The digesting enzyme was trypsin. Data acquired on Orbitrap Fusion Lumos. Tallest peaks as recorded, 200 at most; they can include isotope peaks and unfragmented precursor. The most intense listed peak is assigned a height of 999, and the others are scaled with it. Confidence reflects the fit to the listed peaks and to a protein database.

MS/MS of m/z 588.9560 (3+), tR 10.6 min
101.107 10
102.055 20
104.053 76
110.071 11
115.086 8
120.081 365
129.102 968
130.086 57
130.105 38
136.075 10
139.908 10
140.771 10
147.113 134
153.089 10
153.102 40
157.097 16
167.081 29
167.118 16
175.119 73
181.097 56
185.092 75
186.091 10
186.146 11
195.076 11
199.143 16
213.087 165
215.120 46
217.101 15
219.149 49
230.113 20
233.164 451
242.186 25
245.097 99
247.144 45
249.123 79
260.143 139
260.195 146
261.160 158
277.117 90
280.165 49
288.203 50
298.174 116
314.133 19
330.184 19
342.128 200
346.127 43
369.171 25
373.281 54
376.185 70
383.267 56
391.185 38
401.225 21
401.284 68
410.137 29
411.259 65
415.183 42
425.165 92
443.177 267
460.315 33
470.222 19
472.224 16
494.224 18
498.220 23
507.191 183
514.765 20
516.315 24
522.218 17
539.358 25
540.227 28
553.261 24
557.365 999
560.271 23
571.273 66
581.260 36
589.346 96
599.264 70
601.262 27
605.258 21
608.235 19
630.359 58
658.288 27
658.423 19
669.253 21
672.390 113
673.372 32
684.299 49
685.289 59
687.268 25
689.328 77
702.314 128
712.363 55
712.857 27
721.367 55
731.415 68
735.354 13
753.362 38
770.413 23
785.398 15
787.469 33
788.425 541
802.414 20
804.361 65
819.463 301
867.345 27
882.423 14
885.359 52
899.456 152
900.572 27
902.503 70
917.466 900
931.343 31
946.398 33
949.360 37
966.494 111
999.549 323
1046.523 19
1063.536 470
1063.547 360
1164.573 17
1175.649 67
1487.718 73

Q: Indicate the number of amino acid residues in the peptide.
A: The peptide is 15 residues long.

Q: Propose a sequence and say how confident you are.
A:
1) MKPDETPM(ox)FDPSLLK	0.99

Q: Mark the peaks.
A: 101.107 immonium K, 102.055 immonium E, 104.053 immonium M, 120.081 immonium F, 129.102 y1-H2O, 130.086 y1-NH3, 130.105 y1-H2O isotope, 147.113 y1, 242.186 y2-H2O, 260.143 b2, 260.195 y2, 280.165 PSL-H2O internal, 298.174 PSL internal, 342.128 PDE internal, 373.281 y3, 391.185 b7-H2O^2, 401.225 y7-H2O^2, 410.137 M(ox)FD internal, 411.259 PSLL internal, 443.177 PDET internal, 460.315 y4, 470.222 KPDE internal, 472.224 b4, 507.191 PM(ox)FD internal, 539.358 y5-H2O, 540.227 PDETP internal, 557.365 y5, 601.262 b5, 672.390 y6, 684.299 b6-H2O, 685.289 b6-NH3, 687.268 PDETPM(ox) internal, 702.314 b6, 721.367 y13-CH4SO^2, 753.362 y13^2, 819.463 y7, 946.398 b8, 966.494 y8, 999.549 y9-CH4SO, 1046.523 y9-NH3, 1063.547 y9, 1487.718 y13-H2O

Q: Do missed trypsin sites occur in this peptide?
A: No missed sites.

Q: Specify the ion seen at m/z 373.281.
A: The ion observed at m/z 373.281 is y3. It represents the last 3 residues (LLK), charge 1+.